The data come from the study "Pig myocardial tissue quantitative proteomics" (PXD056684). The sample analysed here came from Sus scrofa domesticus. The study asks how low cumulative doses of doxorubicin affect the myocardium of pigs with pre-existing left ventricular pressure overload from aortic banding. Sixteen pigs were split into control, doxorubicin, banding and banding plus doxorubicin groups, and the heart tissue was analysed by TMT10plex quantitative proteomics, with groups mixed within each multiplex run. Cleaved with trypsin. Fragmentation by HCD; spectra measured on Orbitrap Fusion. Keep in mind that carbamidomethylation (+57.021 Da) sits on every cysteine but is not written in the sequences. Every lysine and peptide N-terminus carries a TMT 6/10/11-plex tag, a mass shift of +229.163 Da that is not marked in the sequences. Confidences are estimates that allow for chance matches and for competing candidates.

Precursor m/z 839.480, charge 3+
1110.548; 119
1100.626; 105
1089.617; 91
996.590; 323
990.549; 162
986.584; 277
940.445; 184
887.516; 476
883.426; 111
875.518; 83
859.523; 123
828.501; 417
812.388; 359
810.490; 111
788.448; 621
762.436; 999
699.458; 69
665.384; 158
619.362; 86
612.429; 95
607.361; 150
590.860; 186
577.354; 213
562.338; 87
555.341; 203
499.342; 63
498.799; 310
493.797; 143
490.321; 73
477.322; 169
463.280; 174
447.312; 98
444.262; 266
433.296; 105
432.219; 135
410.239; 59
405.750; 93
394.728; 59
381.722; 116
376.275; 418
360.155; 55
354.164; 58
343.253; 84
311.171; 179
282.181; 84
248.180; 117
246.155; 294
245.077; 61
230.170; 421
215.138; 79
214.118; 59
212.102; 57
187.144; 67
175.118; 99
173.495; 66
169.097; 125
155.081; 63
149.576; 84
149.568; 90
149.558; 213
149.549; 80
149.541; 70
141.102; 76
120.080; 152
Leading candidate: VVALSEPALALLGLGAPPADADAR
Chance of being right: 0.99
Formula: C110[13C]4H191N28[15N]O34 | Matched intensity: 27% | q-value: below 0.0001 | Precursor neutral mass: 2515.418 Da | Order taken from the database: V1-A3, P7-A8, L9-L12, G13-L14, P17-D20, A21-D22
Interpreted peaks:
1110.548; 119 y12
1100.626; 105 unknown
1089.617; 91 unknown
996.590; 323 b8
990.549; 162 unknown
986.584; 277 unknown
940.445; 184 y10
887.516; 476 unknown
883.426; 111 y9
875.518; 83 unknown
859.523; 123 unknown
828.501; 417 b6
812.388; 359 y8
810.490; 111 b6-H2O
788.448; 621 unknown
762.436; 999 unknown
699.458; 69 b5
665.384; 158 unknown
619.362; 86 unknown
612.429; 95 b4
607.361; 150 unknown
590.860; 186 unknown
577.354; 213 unknown
562.338; 87 unknown
555.341; 203 unknown
499.342; 63 b3
498.799; 310 unknown
493.797; 143 unknown
490.321; 73 unknown
477.322; 169 unknown
463.280; 174 unknown
447.312; 98 unknown
444.262; 266 unknown
433.296; 105 unknown
432.219; 135 y4
410.239; 59 unknown
405.750; 93 unknown
394.728; 59 unknown
381.722; 116 unknown
376.275; 418 unknown
360.155; 55 unknown
354.164; 58 unknown
343.253; 84 unknown
311.171; 179 unknown
282.181; 84 int. PAL
248.180; 117 unknown
246.155; 294 y2
245.077; 61 unknown
230.170; 421 tag ion
215.138; 79 unknown
214.118; 59 unknown
212.102; 57 unknown
187.144; 67 unknown
175.118; 99 y1
173.495; 66 unknown
169.097; 125 unknown
155.081; 63 unknown
149.576; 84 unknown
149.568; 90 unknown
149.558; 213 unknown
149.549; 80 unknown
149.541; 70 unknown
141.102; 76 unknown
120.080; 152 unknown
Likely also present: IFSPNVVNLTLVDLPGMTK/3 at m/z 839.49, with y1 = 376.275; y2 = 477.322; b2 = 490.321; b3 = 577.354; y4 = 665.384; y5 = 762.436; b5 = 788.448; y6 = 875.518; b6 = 887.516; b7 = 986.584; y7 = 990.549; y8 = 1089.617; b8 = 1100.626